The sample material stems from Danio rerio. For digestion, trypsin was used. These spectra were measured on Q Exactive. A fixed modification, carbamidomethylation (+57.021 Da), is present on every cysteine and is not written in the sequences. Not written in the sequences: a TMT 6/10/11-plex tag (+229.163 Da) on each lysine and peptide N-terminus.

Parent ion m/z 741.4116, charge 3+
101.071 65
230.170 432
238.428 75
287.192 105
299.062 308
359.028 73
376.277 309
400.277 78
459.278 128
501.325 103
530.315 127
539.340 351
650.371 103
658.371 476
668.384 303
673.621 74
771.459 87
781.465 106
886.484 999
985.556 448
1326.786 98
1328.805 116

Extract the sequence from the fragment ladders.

The precursor sits at m/z 741.4116 with charge 3+, so the neutral mass is 2221.213 Da.

y ions: C-terminus first, starting mass water plus a proton (19.018):
y1 376.277: +357.259 = K(+229.16)
y2 539.340: +163.063 = Y
y3 668.384: +129.044 = E
y4 781.465: +113.081 = L/I
MH+ - last y ion: 1440.76 = an unassigned stretch

Stepping through the b ions from the N-terminus, beginning from a proton (1.007):
b2 459.278: +458.271 = tentatively Q + T, after taking off the terminal +229.16, order unknown
b3 530.315: +71.037 = A
b4 658.371: +128.056 = Q
b5 771.459: +113.088 = L/I
b6 886.484: +115.025 = D
b7 985.556: +99.072 = V

Across the two ladders, b 985.556 to the complement of y 781.465: 456.21 = an unassigned stretch

Together the steps give (458.271 Da)AQLDV(456.21 Da)LEYK, with each open stretch written as its mass. L = Leu or Ile.

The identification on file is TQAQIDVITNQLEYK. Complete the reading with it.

458.271 = (tmt)-TQ (calculated 458.269)
456.21 = ITNQ (calculated 456.233)
The whole peptide comes to 2221.236 Da, against 2221.213 measured.

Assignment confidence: 90%
Annotation:
Q immonium	101.071
cleaved tag	230.170
y1+	376.277
b2+	459.278
b3+	530.315
y2+	539.340
y3-H2O+	650.371
b4+	658.371
y3+	668.384
b5+	771.459
y4+	781.465
b6+	886.484
b7+	985.556